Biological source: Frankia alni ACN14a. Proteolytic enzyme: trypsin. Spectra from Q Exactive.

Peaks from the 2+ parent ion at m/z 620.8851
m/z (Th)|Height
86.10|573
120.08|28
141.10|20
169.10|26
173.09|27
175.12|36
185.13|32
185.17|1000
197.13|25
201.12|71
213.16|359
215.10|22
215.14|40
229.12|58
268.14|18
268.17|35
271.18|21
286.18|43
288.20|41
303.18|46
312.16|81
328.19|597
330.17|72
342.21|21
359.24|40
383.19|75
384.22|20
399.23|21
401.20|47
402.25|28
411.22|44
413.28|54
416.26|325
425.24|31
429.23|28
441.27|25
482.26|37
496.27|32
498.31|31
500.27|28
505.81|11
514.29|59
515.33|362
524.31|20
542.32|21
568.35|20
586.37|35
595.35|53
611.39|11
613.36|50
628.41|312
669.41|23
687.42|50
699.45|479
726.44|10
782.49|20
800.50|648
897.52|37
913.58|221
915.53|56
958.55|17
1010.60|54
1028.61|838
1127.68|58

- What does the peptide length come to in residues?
  12 residues.

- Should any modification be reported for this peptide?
  No, nothing to report.

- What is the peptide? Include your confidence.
  1. LVDLTALVGARL (prob. 0.99)

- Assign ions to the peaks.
  86.10 -> immonium L/I, 173.09 -> internal TA, 185.13 -> internal AL, 185.17 -> a2, 197.13 -> internal LT-H2O, 201.12 -> internal DL-CO, 213.16 -> b2, 215.10 -> internal VD, 215.14 -> internal LT, 229.12 -> internal DL, 268.17 -> internal LTA-H2O, 271.18 -> y2-NH3, 286.18 -> internal LTA, 288.20 -> y2, 312.16 -> internal DLT-H2O, 328.19 -> b3, 330.17 -> internal DLT, 359.24 -> y3, 399.23 -> y4-NH3, 401.20 -> internal DLTA, 413.28 -> a4, 416.26 -> y4, 429.23 -> internal VDLT, 441.27 -> b4, 498.31 -> y5-NH3, 505.81 -> y10-H2O++, 515.33 -> y5, 524.31 -> b5-H2O, 542.32 -> b5, 595.35 -> b6-H2O, 611.39 -> y6-NH3, 613.36 -> b6, 628.41 -> y6, 699.45 -> y7, 726.44 -> b7, 782.49 -> y8-H2O, 800.50 -> y8, 913.58 -> y9, 1010.60 -> y10-H2O, 1028.61 -> y10, 1127.68 -> y11

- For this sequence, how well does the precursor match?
  The error is +0.5 ppm, given a calculated m/z of 620.8848.

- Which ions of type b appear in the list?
  b2, b3, b4, b5, b6 and b7.

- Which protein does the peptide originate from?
  Glyceraldehyde-3-phosphate dehydrogenase A (gapA, Q0RH05), residues 324 to 335.

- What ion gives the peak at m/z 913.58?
  The ion observed at m/z 913.58 is y9. It represents the last 9 residues (LTALVGARL), charge 1+.